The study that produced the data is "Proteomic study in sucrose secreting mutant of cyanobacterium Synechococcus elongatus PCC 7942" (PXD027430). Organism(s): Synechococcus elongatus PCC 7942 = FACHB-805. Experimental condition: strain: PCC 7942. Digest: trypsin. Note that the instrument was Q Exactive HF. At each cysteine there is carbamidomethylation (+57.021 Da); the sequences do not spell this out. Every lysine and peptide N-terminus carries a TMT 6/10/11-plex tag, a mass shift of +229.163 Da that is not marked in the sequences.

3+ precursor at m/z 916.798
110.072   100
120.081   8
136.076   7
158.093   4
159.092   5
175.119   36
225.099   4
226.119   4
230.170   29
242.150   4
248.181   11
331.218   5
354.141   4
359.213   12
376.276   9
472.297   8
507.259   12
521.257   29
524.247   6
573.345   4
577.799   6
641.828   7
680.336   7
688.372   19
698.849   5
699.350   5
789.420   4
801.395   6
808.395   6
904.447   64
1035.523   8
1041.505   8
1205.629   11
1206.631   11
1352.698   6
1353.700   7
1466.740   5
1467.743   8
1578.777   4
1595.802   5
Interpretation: EITDTDHLQNFGIQVQGVSFDR
Confidence: 99%
Formula: C117[13C]4H187N32[15N]O40
Calculated mass: 2747.3718 Da
Cleavages seen: 16 of 21
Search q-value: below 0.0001
Precursor neutral mass: 2747.372 Da
Explained peaks:
m/z 110.07: immonium H
m/z 904.45: b6
m/z 175.12: y1
m/z 521.26: b7²⁺
m/z 230.17: cleaved tag
m/z 688.37: b4
m/z 359.21: b1
m/z 1206.63: y11 iso1
m/z 1205.63: y11
m/z 1467.74: y13 iso1
m/z 1041.51: b7
m/z 472.30: b2
m/z 1035.52: y9
m/z 120.08: immonium F
m/z 680.34: y6
m/z 1353.70: y12 iso1
m/z 641.83: b9²⁺
m/z 577.80: b8²⁺
m/z 524.25: y4
m/z 808.40: y7
m/z 1352.70: y12
m/z 331.22: a1
m/z 699.35: b10²⁺ iso1
m/z 698.85: b10²⁺
m/z 1466.74: y13
m/z 573.35: b3
m/z 158.09: y1-NH3
m/z 354.14: int. TDH
m/z 242.15: int. LQ
m/z 789.42: b5